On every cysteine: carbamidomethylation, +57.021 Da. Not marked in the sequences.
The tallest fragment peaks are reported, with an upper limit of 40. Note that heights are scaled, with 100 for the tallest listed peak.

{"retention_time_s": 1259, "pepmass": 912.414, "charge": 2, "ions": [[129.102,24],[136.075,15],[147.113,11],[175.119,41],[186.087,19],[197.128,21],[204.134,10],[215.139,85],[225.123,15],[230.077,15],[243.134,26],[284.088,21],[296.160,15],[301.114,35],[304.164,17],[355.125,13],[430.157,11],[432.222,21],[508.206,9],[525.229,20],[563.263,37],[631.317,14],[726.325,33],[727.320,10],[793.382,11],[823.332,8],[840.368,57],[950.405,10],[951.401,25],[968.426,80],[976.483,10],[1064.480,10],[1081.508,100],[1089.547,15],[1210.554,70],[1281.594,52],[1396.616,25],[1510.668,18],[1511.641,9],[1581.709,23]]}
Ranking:
* EIANDAELQNYMQER	secure
Mods: none | Formula: C75H118N22O29S | Calculated monoisotopic mass: 1822.8156 Da | Species: Vibrio cholerae | Measured neutral mass: 1822.813 Da
Fragment annotation: 175.119 -> y1, 304.164 -> y2, 432.222 -> y3, 563.263 -> y4, 726.325 -> y5, 840.368 -> y6, 968.426 -> y7, 1081.508 -> y8, 1210.554 -> y9, 1281.594 -> y10, 1396.616 -> y11, 1510.668 -> y12, 1581.709 -> y13, 243.134 -> b2, 823.332 -> y6-NH3, 950.405 -> y7-H2O, 951.401 -> y7-NH3, 1064.480 -> y8-NH3, 225.123 -> b2-H2O, 296.160 -> b3-H2O, 525.229 -> b5-H2O, 215.139 -> a2, 186.087 -> int AN, 230.077 -> int ND, 301.114 -> int AND, 430.157 -> int NDAE, 136.075 -> Y immonium

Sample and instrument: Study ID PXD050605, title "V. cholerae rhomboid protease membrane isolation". The sample was prepared from Vibrio cholerae O1 biovar El Tor str. N16961. The sample: strain: N16961; material: membrane fraction; fraction: gel band 10. The proteins had been digested by trypsin. Source instrument: Orbitrap Fusion Lumos.